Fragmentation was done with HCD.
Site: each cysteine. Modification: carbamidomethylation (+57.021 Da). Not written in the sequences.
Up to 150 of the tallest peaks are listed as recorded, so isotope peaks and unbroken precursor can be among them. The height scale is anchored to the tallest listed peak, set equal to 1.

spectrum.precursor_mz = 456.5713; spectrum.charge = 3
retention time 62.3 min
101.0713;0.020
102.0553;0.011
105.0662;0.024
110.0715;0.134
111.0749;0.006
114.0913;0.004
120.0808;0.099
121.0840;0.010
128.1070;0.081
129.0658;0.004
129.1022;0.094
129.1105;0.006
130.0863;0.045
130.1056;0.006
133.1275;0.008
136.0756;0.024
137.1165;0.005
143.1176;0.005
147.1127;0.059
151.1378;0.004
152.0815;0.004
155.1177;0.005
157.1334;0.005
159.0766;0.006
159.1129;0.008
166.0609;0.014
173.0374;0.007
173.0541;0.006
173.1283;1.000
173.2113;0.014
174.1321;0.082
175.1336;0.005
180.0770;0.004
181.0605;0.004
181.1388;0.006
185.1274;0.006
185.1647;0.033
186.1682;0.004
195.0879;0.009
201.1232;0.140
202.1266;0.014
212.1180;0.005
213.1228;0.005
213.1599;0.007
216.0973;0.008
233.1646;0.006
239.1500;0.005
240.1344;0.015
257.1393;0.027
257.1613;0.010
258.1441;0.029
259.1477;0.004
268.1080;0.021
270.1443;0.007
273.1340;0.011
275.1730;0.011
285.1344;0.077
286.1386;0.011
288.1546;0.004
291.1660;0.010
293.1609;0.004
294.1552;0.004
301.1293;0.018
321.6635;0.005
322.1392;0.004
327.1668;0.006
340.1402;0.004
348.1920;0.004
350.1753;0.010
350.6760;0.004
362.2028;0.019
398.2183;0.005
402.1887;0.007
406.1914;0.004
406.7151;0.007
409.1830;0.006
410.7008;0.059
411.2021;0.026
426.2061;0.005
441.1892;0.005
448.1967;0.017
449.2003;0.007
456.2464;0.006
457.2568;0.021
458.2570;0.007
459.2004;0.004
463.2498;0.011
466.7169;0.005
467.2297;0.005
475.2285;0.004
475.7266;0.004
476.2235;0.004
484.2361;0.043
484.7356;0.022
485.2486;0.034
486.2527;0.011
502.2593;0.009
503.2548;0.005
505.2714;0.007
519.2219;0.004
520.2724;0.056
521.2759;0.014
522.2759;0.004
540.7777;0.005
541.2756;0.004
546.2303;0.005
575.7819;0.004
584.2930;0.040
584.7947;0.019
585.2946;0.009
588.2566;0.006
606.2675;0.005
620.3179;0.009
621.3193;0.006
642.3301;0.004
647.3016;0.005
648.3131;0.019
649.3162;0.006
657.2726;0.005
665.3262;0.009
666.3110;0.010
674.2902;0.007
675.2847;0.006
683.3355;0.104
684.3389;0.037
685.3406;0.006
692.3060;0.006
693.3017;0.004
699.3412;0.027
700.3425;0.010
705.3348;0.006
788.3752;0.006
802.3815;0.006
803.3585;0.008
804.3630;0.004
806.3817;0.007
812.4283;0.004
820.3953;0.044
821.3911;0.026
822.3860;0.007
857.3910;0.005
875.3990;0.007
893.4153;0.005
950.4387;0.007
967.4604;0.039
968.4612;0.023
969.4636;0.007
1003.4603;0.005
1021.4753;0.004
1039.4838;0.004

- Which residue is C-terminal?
  That is lysine (K).

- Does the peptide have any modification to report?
  Negative.

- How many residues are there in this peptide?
  Peptide length = 12 residues.

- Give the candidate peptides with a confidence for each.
  SISIFHYGTSQK - 99%

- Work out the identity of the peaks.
  147.1127	y1 +K
275.1730	y2 +Q
362.2028	y3 +S
463.2498	y4 +T
520.2724	y5 +G
683.3355	y6 +Y
820.3953	y7 +H
410.7008	y7++
967.4604	y8 +F
484.2361	y8++
540.7777	y9++ +I
584.2930	y10++ +S
201.1232	b2 +SI
288.1546	b3 +S
129.1022	y1-H2O
130.0863	y1-NH3
257.1613	y2-H2O
258.1441	y2-NH3
502.2593	y5-H2O
665.3262	y6-H2O
666.3110	y6-NH3
802.3815	y7-H2O
402.1887	y7-NH3++
950.4387	y8-NH3
475.2285	y8-H2O++
475.7266	y8-NH3++
575.7819	y10-NH3++
270.1443	b3-H2O
173.1283	a2
159.0766	internal GT
216.0973	internal SQ
257.1393	internal FH-CO
273.1340	internal HY-CO
285.1344	internal FH
301.1293	internal HY
322.1392	internal YGT
348.1920	internal SIF
398.2183	internal IFH
448.1967	internal FHY
459.2004	internal HYGT
485.2486	internal SIFH
101.0713	Q immonium
110.0715	H immonium
120.0808	F immonium
136.0756	Y immonium
111.0749	H immonium M+1
121.0840	F immonium M+1
130.1056	y1-H2O M+1
174.1321	a2 M+1
175.1336	a2 M+2
202.1266	b2 M+1
259.1477	y2-NH3 M+1
286.1386	internal FH M+1
411.2021	y7++ M+1
449.2003	internal FHY M+1
476.2235	y8-NH3++ M+1
484.7356	y8++ M+1
486.2527	internal SIFH M+1
521.2759	y5 M+1
522.2759	y5 M+2
541.2756	y9++ M+1
584.7947	y10++ M+1
585.2946	y10++ M+2
684.3389	y6 M+1
685.3406	y6 M+2
821.3911	y7 M+1
968.4612	y8 M+1
969.4636	y8 M+2

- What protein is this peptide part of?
  S-adenosylmethionine synthase isoform type-2 (MAT2A, P31153), residues 329 to 340.

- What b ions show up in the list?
  b2 and b3.